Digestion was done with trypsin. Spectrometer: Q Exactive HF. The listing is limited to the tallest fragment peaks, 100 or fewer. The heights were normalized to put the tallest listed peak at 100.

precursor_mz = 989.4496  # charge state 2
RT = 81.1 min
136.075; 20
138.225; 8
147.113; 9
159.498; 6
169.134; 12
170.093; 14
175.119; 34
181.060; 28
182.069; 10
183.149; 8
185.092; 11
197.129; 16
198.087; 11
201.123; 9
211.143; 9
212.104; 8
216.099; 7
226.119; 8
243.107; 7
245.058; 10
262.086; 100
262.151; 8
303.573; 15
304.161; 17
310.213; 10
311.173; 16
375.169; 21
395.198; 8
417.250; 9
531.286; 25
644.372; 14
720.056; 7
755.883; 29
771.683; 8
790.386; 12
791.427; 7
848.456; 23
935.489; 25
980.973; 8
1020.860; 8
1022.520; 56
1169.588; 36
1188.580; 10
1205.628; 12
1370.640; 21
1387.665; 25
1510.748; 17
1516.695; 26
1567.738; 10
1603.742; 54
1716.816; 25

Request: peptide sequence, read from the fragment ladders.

The 2+ precursor ion, m/z 989.4496, has neutral mass 1976.885 Da.

y fragments, read from the C-terminus, starting with one water and one proton (19.018):
y1 175.119: +156.101 = R
y2 304.161: +129.042 = E
y3 417.250: +113.089 = L/I
y4 531.286: +114.036 = N
y5 644.372: +113.086 = L/I
y6 791.427: +147.055 = F
y7 848.456: +57.029 = G
y8 935.489: +87.033 = S
y9 1022.520: +87.031 = S
y10 1169.588: +147.068 = F
y ion 1387.665: +218.077 = a gap (could be A + M(+15.99), or M + S, in either order)
y ion 1516.695: +129.030 = E
y ion 1603.742: +87.047 = S
y ion 1716.816: +113.074 = L/I
From the last y ion up to MH+: 261.08 = a gap (could be C(+71.04) + S, or M(+15.99) + N, in either order)

b ladder (N-terminus first), start = proton (1.007):
b2 262.086: +261.079 = a gap (could be C(+71.04) + S, or M(+15.99) + N, in either order)
b3 375.169: +113.083 = L/I

Combined: [261.079 Da]LSE[218.077 Da]FSSGFLNLER. These steps give only the mass of each gap. L = Leu or Ile.

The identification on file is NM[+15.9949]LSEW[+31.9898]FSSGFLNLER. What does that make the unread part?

Gap 261.079 -> NM[+15.9949] (261.078)
Gap 218.077 -> W[+31.9898] (218.069)
The peptide's calculated mass is 1976.894 Da.

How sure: fairly confident
Identified fragments:
175.119: y1+
198.087: b2-CH4SO+
201.123: internal-LS
245.058: b2-NH3+
262.086: b2+
304.161: y2+
311.173: b3-CH4SO+
375.169: b3+
417.250: y3+
531.286: y4+
644.372: y5+
791.427: y6+
848.456: y7+
935.489: y8+
1022.520: y9+
1169.588: y10+
1370.640: y11-NH3+
1387.665: y11+
1516.695: y12+
1603.742: y13+
1716.816: y14+